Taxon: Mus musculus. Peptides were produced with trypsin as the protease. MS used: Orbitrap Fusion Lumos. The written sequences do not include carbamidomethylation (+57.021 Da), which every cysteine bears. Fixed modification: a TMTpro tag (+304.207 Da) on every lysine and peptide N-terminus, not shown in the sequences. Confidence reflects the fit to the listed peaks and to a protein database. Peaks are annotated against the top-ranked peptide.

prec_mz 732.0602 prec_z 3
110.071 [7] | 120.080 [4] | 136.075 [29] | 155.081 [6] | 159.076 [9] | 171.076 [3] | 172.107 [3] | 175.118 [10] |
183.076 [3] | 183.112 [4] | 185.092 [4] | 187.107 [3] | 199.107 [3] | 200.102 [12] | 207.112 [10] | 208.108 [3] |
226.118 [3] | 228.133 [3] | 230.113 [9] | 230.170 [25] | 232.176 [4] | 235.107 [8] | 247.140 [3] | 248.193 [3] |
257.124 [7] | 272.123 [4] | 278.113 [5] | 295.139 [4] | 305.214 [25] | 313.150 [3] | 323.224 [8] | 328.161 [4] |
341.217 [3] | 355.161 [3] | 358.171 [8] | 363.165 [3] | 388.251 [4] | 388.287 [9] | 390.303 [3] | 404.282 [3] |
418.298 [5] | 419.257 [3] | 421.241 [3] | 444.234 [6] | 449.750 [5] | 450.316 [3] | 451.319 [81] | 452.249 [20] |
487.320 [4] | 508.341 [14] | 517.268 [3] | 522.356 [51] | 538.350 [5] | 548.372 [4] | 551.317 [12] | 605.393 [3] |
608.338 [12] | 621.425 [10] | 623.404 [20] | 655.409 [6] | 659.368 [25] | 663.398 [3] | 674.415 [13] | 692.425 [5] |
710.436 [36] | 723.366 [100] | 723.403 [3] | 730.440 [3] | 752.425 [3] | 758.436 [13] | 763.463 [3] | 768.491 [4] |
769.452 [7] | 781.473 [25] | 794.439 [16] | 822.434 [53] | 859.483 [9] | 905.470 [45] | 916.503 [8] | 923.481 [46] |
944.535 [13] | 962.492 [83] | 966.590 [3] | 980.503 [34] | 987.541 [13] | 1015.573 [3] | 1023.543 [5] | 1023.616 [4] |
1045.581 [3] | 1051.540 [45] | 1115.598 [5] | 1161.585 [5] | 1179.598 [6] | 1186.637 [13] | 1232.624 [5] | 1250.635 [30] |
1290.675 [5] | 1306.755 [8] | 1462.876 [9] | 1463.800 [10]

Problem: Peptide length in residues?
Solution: 16 residues.

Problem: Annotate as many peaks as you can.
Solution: 451.32 is y1, 522.36 is y2, 623.40 is y3, 710.44 is y4, 781.47 is y5, 944.54 is y6, 1015.57 is y7, 452.25 is b1, 551.32 is b2, 608.34 is b3, 723.37 is b4, 822.43 is b5, 923.48 is b6, 980.50 is b7, 1051.54 is b8, 1179.60 is b9, 1250.64 is b10, 605.39 is y3-H2O, 692.43 is y4-H2O, 763.46 is y5-H2O, 487.32 is b2-CH4SO, 659.37 is b4-CH4SO, 758.44 is b5-CH4SO, 859.48 is b6-CH4SO, 905.47 is b6-H2O, 916.50 is b7-CH4SO, 962.49 is b7-H2O, 987.54 is b8-CH4SO, 1115.60 is b9-CH4SO, 1161.59 is b9-H2O, 1186.64 is b10-CH4SO, 1232.62 is b10-H2O, 794.44 is a5, 1023.54 is a8, 159.08 is TG internal, 172.11 is AQ-CO internal, 200.10 is AQ internal, 207.11 is AY-CO internal, 230.11 is TGA internal, 235.11 is AY internal, 257.12 is GAQ internal, 272.12 is VGD internal, 328.16 is GAQA internal, 358.17 is TGAQ internal, 363.17 is QAY internal, 136.08 is Imm-Y, 305.21 is intact tag

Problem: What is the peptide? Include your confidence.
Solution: M(ox)VGDVTGAQAYASTAK [0.99]

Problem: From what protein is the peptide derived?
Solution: Interferon-induced transmembrane protein 3 (Ifitm3, Q9CQW9), residues 89 to 104.

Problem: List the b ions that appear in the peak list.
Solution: b1, b2, b3, b4, b5, b6, b7, b8, b9 and b10.